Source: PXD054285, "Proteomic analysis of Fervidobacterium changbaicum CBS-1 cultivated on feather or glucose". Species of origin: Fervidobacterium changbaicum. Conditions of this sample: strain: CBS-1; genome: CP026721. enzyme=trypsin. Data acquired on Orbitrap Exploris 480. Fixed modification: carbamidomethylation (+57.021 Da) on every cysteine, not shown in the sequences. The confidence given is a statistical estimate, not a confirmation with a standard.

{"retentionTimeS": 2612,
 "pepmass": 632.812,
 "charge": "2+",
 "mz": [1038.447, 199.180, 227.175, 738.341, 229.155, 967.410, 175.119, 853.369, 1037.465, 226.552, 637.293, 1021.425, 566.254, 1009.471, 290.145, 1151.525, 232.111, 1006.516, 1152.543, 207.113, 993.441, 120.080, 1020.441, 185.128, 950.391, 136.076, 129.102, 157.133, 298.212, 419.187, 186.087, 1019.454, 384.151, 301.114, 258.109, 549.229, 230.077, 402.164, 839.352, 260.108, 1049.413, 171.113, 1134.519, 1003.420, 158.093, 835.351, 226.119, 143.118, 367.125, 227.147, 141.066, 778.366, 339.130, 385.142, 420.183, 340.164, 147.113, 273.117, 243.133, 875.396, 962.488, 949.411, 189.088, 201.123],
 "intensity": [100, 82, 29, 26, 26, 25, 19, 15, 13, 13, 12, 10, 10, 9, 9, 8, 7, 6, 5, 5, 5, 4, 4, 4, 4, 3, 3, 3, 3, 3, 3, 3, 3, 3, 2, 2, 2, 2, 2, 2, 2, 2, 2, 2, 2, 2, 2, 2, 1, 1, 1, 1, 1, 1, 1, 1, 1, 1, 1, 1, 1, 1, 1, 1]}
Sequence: IIANDTAFEDR
Assignment confidence: 99%
Also possible: n/a
Modified residues: none | Molecular formula: C54H85N15O20 | Explained intensity: 74% | Protein match: Acetate CoA-transferase subunit alpha (CBS1_00055, A0ABX5QPI7) | Location: 47-57
What each peak is:
120.080 → immonium F
157.133 → internal IA-CO
158.093 → y1-NH3+
175.119 → y1+
185.128 → internal IA
186.087 → internal AN
199.180 → a2+
227.175 → b2+
230.077 → internal ND
273.117 → y2-NH3+
290.145 → y2+
298.212 → b3+
301.114 → internal AND
402.164 → y3-NH3+
419.187 → y3+
549.229 → y4-NH3+
566.254 → y4+
637.293 → y5+
738.341 → y6+
835.351 → y7-H2O+
853.369 → y7+
950.391 → y8-NH3+
967.410 → y8+
1020.441 → y9-H2O+
1021.425 → y9-NH3+
1038.447 → y9+
1151.525 → y10+